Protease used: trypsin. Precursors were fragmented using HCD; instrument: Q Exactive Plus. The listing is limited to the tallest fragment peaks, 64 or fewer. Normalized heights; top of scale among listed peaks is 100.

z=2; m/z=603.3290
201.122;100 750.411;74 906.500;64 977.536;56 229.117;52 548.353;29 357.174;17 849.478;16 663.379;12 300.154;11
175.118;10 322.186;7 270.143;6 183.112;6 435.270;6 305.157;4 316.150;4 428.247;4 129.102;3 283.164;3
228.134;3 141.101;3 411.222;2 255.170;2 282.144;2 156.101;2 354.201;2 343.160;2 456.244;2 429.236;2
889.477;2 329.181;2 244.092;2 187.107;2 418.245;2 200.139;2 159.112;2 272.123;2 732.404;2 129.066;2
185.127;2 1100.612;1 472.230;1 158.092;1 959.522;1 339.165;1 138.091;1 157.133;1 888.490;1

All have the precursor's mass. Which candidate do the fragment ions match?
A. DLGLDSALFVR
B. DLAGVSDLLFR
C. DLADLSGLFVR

Option B, DLAGVSDLLFR.

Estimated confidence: 99%
Labelled peaks:
- a2, 201.122
- y6, 750.411
- y8, 906.500
- y9, 977.536
- b2, 229.117
- y4, 548.353
- b4, 357.174
- y7, 849.478
- y5, 663.379
- b3, 300.154
- y1, 175.118
- y2, 322.186
- y3, 435.270
- y2-NH3, 305.157
- SDL internal, 316.150
- a5, 428.247
- AGV internal, 228.134
- b3-H2O, 282.144
- b5, 456.244
- y8-NH3, 889.477
- a4, 329.181
- VS internal, 187.107
- y3-NH3, 418.245
- VS-CO internal, 159.112
- y6-H2O, 732.404
- AG internal, 129.066
- LA internal, 185.127
- y1-NH3, 158.092
- y9-H2O, 959.522
- b4-H2O, 339.165
- LA-CO internal, 157.133
- y8-H2O, 888.490